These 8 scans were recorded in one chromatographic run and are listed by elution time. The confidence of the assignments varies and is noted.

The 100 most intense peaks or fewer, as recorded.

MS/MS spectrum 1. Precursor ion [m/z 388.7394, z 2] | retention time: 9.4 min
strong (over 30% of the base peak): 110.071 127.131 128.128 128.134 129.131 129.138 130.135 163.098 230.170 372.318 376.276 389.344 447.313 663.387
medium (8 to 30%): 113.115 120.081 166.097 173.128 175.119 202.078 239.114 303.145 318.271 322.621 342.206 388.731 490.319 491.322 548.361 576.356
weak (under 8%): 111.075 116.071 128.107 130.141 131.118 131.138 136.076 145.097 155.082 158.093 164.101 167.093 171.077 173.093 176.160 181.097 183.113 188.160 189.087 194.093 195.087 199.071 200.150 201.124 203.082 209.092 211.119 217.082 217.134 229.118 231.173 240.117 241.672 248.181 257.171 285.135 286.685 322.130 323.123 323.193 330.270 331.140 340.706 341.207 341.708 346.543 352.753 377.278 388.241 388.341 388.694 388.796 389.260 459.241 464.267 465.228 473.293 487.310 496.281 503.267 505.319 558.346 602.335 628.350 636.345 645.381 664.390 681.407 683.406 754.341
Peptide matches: unassigned

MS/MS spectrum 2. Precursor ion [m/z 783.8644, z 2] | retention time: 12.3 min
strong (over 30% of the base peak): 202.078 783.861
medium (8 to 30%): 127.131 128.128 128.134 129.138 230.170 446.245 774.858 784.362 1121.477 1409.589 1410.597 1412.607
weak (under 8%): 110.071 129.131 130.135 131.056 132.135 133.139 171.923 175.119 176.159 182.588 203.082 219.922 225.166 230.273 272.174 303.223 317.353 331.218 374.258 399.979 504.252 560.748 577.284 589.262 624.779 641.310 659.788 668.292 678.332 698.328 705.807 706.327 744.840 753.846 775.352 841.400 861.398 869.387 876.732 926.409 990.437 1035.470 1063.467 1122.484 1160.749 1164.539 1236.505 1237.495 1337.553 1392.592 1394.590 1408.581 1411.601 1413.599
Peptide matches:
  (tmt)-TDMEYGHGGASGR, probability 99%
Modifications: a TMT 6/10/11-plex tag on the N-terminus; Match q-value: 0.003; Protein match: Proline-specific endopeptidase (AOB46_03455, A0A0N0ZY24); Position in protein: 673-685
Peak annotations: 110.071 [imm. H] | 127.131 [reporter] | 128.128 [reporter] | 128.134 [reporter] | 129.131 [reporter] | 129.138 [reporter] | 130.135 [reporter] | 175.119 [y1] | 230.170 [cleaved tag] | 303.223 [a1] | 331.218 [b1] | 446.245 [b2] | 504.252 [y6] | 560.748 [b8(2+)] | 577.284 [b3] | 589.262 [b9(2+)] | 624.779 [b10(2+)] | 641.310 [y7] | 668.292 [b11(2+)] | 678.332 [a4] | 698.328 [y8] | 706.327 [b4] | 774.858 [prec-H2O(2+)] | 783.861 [prec(2+)] | 784.362 [prec(2+) iso1] | 841.400 [a5] | 861.398 [y9] | 869.387 [b5] | 926.409 [b6] | 990.437 [y10] | 1035.470 [a7] | 1063.467 [b7] | 1121.477 [y11] | 1122.484 [y11 iso1] | 1236.505 [y12] | 1392.592 [b12]

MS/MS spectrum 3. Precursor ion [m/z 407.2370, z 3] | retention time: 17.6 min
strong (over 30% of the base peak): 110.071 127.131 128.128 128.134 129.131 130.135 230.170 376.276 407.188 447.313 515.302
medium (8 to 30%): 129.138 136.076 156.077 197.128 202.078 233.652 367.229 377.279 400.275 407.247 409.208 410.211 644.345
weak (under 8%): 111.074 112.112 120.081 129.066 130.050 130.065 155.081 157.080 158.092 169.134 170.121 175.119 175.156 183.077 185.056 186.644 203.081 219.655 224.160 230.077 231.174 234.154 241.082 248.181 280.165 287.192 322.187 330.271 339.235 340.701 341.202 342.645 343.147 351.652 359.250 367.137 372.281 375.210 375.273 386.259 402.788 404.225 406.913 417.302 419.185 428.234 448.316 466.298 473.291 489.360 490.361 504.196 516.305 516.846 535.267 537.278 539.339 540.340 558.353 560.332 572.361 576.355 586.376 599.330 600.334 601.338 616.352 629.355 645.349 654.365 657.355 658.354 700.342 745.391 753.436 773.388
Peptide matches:
  (tmt)-GIDEEAK(tmt), probability 80%
Peak annotations: 127.131 [reporter] | 128.128 [reporter] | 128.134 [reporter] | 129.131 [reporter] | 129.138 [reporter] | 130.135 [reporter] | 224.160 [y2(2+)] | 230.170 [cleaved tag] | 231.174 [cleaved tag iso1] | 280.165 [y3-NH3(2+)] | 287.192 [b1] | 359.250 [y1-NH3] | 372.281 [a2] | 376.276 [y1] | 377.279 [y1 iso1] | 400.275 [b2] | 447.313 [y2] | 448.316 [y2 iso1] | 515.302 [b3] | 516.305 [b3 iso1] | 576.355 [y3] | 616.352 [a4] | 644.345 [b4] | 645.349 [b4 iso1] | 745.391 [a5] | 773.388 [b5]

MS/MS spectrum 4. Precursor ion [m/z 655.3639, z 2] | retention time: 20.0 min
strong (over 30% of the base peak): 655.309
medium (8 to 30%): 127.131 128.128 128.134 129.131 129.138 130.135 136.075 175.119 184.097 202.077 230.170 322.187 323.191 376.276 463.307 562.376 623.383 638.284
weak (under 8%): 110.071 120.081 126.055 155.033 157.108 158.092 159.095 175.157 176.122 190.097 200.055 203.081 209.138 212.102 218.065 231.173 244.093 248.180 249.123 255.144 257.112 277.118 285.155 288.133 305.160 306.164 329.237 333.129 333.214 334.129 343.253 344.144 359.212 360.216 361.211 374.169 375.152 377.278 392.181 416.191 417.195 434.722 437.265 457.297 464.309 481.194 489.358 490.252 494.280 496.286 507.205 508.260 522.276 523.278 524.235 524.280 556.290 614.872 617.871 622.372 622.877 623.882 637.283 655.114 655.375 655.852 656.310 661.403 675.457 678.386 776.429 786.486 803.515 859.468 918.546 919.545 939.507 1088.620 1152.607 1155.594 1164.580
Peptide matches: none found

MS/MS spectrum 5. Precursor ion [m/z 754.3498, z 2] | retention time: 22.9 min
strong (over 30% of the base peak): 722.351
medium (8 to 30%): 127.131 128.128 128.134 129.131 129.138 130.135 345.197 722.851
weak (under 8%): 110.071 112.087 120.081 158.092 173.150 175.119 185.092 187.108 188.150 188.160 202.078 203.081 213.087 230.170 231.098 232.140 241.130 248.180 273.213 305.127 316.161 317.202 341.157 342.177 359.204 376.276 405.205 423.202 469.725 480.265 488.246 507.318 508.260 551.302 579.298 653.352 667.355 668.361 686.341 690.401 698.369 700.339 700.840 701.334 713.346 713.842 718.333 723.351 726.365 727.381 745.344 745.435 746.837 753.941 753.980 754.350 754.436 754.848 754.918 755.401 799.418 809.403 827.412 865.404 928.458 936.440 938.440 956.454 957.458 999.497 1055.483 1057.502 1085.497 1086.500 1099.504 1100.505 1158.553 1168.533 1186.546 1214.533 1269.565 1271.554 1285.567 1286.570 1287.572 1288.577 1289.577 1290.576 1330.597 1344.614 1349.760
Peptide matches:
  (tmt)-DYAFTEETM(ox)R, probability 98%
Modifications: a TMT 6/10/11-plex tag on the N-terminus and oxidation on M9; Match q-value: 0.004
Peak annotations: 112.087 [imm. R-NH3] | 120.081 [imm. F] | 127.131 [reporter] | 128.128 [reporter] | 128.134 [reporter] | 129.131 [reporter] | 129.138 [reporter] | 130.135 [reporter] | 158.092 [y1-NH3] | 175.119 [y1] | 230.170 [cleaved tag] | 305.127 [y2-NH3] | 317.202 [a1] | 345.197 [b1] | 359.204 [y3-CH4SO] | 423.202 [y3] | 480.265 [a2] | 488.246 [y4-CH4SO] | 508.260 [b2] | 551.302 [a3] | 579.298 [b3] | 698.369 [a4] | 718.333 [y6-CH4SO] | 722.351 [prec-CH4SO(2+)] | 722.851 [prec-CH4SO(2+) iso1] | 723.351 [prec-CH4SO(2+) iso2] | 726.365 [b4] | 745.344 [prec-H2O(2+)] | 754.350 [prec(2+)] | 754.848 [prec(2+) iso1] | 799.418 [a5] | 809.403 [b5-H2O] | 827.412 [b5] | 865.404 [y7-CH4SO] | 928.458 [a6] | 936.440 [y8-CH4SO] | 938.440 [b6-H2O] | 956.454 [b6] | 957.458 [b6 iso1] | 1057.502 [a7] | 1085.497 [b7] | 1086.500 [b7 iso1] | 1099.504 [y9-CH4SO] | 1100.505 [y9-CH4SO iso1] | 1158.553 [a8] | 1168.533 [b8-H2O] | 1186.546 [b8]

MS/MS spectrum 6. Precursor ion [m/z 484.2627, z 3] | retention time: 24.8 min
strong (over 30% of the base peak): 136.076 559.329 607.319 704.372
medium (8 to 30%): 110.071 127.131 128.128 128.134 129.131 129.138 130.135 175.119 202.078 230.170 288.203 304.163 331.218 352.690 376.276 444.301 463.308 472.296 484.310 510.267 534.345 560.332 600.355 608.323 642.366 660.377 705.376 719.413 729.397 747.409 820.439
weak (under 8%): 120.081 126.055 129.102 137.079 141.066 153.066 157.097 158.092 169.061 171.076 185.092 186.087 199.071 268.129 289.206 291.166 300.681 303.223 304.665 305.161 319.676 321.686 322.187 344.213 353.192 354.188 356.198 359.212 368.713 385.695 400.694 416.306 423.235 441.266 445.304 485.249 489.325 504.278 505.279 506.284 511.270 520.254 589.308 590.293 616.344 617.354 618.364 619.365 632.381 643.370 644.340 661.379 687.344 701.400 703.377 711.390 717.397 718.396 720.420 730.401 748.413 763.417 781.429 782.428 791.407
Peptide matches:
  (tmt)-TLDTSPPSTFR, probability 99%
Modifications: a TMT 6/10/11-plex tag on the N-terminus; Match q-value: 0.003; Protein match: Uncharacterized protein (EU348_10445, A0A411DMI5); Position in protein: 326-336
Peak annotations: 120.081 [imm. F] | 127.131 [reporter] | 128.128 [reporter] | 128.134 [reporter] | 129.131 [reporter] | 129.138 [reporter] | 130.135 [reporter] | 157.097 [SP-CO internal] | 158.092 [y1-NH3] | 175.119 [y1] | 185.092 [SP internal] | 230.170 [cleaved tag] | 303.223 [a1] | 304.163 [y5(2+)] | 304.665 [y5(2+) iso1] | 305.161 [y2-NH3] | 331.218 [b1] | 352.690 [y6(2+)] | 353.192 [y6(2+) iso1] | 416.306 [a2] | 423.235 [y3] | 444.301 [b2] | 445.304 [b2 iso1] | 510.267 [y4] | 511.270 [y4 iso1] | 559.329 [b3] | 560.332 [b3 iso1] | 589.308 [y5-H2O] | 590.293 [y5-NH3] | 607.319 [y5] | 608.323 [y5 iso1] | 632.381 [a4] | 642.366 [b4-H2O] | 643.370 [b4-H2O iso1] | 660.377 [b4] | 661.379 [b4 iso1] | 687.344 [y6-NH3] | 704.372 [y6] | 705.376 [y6 iso1] | 719.413 [a5] | 720.420 [a5 iso1] | 729.397 [b5-H2O] | 730.401 [b5-H2O iso1] | 747.409 [b5] | 748.413 [b5 iso1] | 791.407 [y7]

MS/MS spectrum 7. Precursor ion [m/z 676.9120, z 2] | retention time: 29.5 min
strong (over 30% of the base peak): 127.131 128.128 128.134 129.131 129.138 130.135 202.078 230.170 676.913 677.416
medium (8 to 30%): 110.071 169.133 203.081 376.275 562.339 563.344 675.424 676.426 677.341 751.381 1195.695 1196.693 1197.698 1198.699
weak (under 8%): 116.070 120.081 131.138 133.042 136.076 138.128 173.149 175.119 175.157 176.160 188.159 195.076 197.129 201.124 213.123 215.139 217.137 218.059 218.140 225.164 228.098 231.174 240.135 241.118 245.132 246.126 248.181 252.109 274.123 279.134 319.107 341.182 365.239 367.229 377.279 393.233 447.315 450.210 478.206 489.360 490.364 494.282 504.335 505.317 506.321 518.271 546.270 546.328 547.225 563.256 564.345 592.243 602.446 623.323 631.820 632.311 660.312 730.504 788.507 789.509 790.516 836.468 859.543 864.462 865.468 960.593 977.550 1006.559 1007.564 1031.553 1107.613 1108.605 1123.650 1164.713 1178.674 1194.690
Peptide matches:
  (tmt)-YTEQILK(tmt), probability 90%
Modifications: a TMT 6/10/11-plex tag on the N-terminus and a TMT 6/10/11-plex tag on K7; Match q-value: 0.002
Peak annotations: 127.131 [reporter] | 128.128 [reporter] | 128.134 [reporter] | 129.131 [reporter] | 129.138 [reporter] | 130.135 [reporter] | 131.138 [reporter] | 136.076 [imm. Y] | 230.170 [cleaved tag] | 231.174 [cleaved tag iso1] | 365.239 [a1] | 376.275 [y1] | 377.279 [y1 iso1] | 393.233 [b1] | 489.360 [y2] | 490.364 [y2 iso1] | 494.282 [b2] | 602.446 [y3] | 623.323 [b3] | 676.913 [prec(2+)] | 677.416 [prec(2+) iso1] | 730.504 [y4] | 751.381 [b4] | 836.468 [a5] | 859.543 [y5] | 864.462 [b5] | 865.468 [b5 iso1] | 960.593 [y6] | 977.550 [b6]

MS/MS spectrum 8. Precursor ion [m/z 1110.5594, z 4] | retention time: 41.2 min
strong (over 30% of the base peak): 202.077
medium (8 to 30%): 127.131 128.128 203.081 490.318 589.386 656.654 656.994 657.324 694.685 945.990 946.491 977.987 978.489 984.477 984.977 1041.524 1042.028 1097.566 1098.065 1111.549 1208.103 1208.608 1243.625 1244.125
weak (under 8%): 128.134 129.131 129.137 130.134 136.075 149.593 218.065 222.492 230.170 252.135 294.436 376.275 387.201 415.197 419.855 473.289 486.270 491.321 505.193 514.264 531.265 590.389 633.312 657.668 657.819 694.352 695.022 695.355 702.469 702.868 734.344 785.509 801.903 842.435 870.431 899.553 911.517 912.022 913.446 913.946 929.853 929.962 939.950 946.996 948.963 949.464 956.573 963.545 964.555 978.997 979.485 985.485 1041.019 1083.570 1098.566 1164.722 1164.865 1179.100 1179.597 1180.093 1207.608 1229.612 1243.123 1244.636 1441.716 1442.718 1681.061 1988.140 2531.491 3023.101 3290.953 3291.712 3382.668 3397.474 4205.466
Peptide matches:
  (tmt)-FDMSEFK(tmt)EEHSAALLYGAPPGYVGYEEGGM(ox)LVNK(tmt), probability 90%
Modifications: a TMT 6/10/11-plex tag on the N-terminus, a TMT 6/10/11-plex tag on K7, oxidation on M30 and a TMT 6/10/11-plex tag on K34; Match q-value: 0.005
Peak annotations: 127.131 [reporter] | 128.128 [reporter] | 128.134 [reporter] | 129.131 [reporter] | 129.137 [reporter] | 130.134 [reporter] | 136.075 [imm. Y] | 230.170 [cleaved tag] | 252.135 [PPG internal] | 376.275 [y1] | 415.197 [PPGY internal] | 473.289 [y2-NH3] | 490.318 [y2] | 491.321 [y2 iso1] | 514.264 [PPGYV internal] | 589.386 [y3] | 590.389 [y3 iso1] | 656.654 [b13(3+)] | 656.994 [b13(3+) iso1] | 657.324 [b13(3+) iso2] | 694.352 [b14(3+)] | 694.685 [b14(3+) iso1] | 695.022 [b14(3+) iso2] | 695.355 [b14(3+) iso3] | 702.469 [y4] | 785.509 [y5-CH4SO] | 899.553 [y7-CH4SO] | 913.446 [b11(2+)] | 913.946 [b11(2+) iso1] | 939.950 [b12-H2O(2+)] | 945.990 [y16-CH4SO(2+)] | 946.491 [y16-CH4SO(2+) iso1] | 946.996 [y16-CH4SO(2+) iso2] | 948.963 [b12(2+)] | 949.464 [b12(2+) iso1] | 963.545 [y7] | 964.555 [y7 iso1] | 977.987 [y16(2+)] | 978.489 [y16(2+) iso1] | 978.997 [y16(2+) iso2] | 984.477 [b13(2+)] | 984.977 [b13(2+) iso1] | 985.485 [b13(2+) iso2] | 1041.019 [b14(2+)] | 1041.524 [b14(2+) iso1] | 1042.028 [b14(2+) iso2] | 1097.566 [b15(2+)] | 1098.065 [b15(2+) iso1] | 1098.566 [b15(2+) iso2] | 1179.100 [b16(2+)] | 1179.597 [b16(2+) iso1] | 1180.093 [b16(2+) iso2] | 1207.608 [b17(2+)] | 1208.103 [b17(2+) iso1] | 1208.608 [b17(2+) iso2] | 1243.123 [b18(2+)] | 1441.716 [y11] | 1442.718 [y11 iso1]

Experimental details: Sample origin: Chryseobacterium sp. P567. The sample: strain: WX1; material: cells; time: 24 h; medium: doxycycline degradation medium. Enzyme: trypsin. MS2 spectra: HCD, acquired on Orbitrap Exploris 480.